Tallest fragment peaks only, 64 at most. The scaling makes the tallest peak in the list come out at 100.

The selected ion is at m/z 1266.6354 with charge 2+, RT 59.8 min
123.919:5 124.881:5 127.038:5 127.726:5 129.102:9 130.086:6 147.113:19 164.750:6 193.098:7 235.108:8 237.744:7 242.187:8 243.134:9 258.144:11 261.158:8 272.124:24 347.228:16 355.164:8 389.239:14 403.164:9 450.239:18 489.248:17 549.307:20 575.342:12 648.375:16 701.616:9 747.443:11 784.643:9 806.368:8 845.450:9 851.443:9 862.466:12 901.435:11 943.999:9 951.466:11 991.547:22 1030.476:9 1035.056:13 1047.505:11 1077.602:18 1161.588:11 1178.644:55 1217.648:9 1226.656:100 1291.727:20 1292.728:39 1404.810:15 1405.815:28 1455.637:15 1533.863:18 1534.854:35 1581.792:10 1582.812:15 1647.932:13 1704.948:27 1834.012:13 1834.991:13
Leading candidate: GVMDLLNAHPEYDILEFSVIEK (prob. 0.90)
Modifications: none
Calculated monoisotopic mass: 2531.2618 Da
Explained intensity: 16%
Bond coverage: 7 of 21
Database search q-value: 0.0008
Peak labels:
y1+: 147.113
y3+: 389.239
y5+: 575.342
y7+: 851.443
y9+: 1077.602
y13+: 1581.792
b4+: 403.164
b9+: 951.466
b13+: 1455.637
y1-NH3+: 130.086
y2-H2O+: 258.144
a2+: 129.102

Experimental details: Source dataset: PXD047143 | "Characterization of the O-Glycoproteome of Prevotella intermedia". The sample originates from Prevotella intermedia ATCC 25611 = DSM 20706. The protease here was trypsin. The peptides were measured on Orbitrap Fusion Lumos.